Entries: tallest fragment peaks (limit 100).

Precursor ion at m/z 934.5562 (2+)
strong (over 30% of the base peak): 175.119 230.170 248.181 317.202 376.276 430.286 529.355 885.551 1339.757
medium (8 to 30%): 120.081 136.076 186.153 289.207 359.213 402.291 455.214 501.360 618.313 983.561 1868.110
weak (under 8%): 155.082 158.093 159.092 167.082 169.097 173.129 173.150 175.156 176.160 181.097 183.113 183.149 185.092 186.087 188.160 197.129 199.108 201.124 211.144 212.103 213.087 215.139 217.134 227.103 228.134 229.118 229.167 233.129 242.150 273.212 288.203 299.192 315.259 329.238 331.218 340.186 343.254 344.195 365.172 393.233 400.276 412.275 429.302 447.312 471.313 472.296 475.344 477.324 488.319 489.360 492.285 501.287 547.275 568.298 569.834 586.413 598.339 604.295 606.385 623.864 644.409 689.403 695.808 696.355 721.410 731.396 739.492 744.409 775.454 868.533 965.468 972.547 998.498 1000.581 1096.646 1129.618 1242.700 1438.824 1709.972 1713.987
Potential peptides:
* (tmt)-SLVPLEDLQGVLSLR | 99%
Calculated mass: 1867.0982 Da | Precursor mass error: -0.2 ppm | Share of listed intensity explained: 62% | Cleavages seen: 12 of 14 | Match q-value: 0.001 | Measured neutral mass: 1867.098 Da
Peak identities:
ion	m/z
y1-NH3	158.093
internal LS-CO	173.129
y1	175.119
internal LS-H2O	183.113
internal PL-CO	183.149
internal QG	186.087
internal VP	197.129
internal LS	201.124
internal PL	211.144
internal DL	229.118
cleaved tag	230.170
internal LQ	242.150
y2	288.203
a1	289.207
b1	317.202
internal PLE	340.186
a2	402.291
b2-H2O	412.275
b2	430.286
internal PLED	455.214
y4	488.319
y9-NH3(2+)	492.285
a3	501.360
b3	529.355
internal PLEDL	568.298
y6	644.409
internal PLEDLQ	696.355
b5	739.492
b6	868.533
y8	885.551
b7	983.561
y9	1000.581
b8	1096.646
y10	1129.618
y11	1242.700
y12	1339.757
y13	1438.824
precursor	1868.110

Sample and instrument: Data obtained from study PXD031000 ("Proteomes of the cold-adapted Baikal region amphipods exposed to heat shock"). Sample details: organism: Eulimnogammarus verrucosus; material: whole body; mixed conditions: heat shock (24.6 °C, 24 h), control 6 °C before and after exposition, pooled reference. Proteolysis: trypsin. Measurements were performed with Q Exactive as the instrument. The software merged each recognised isotope cluster into one peak at charge 1.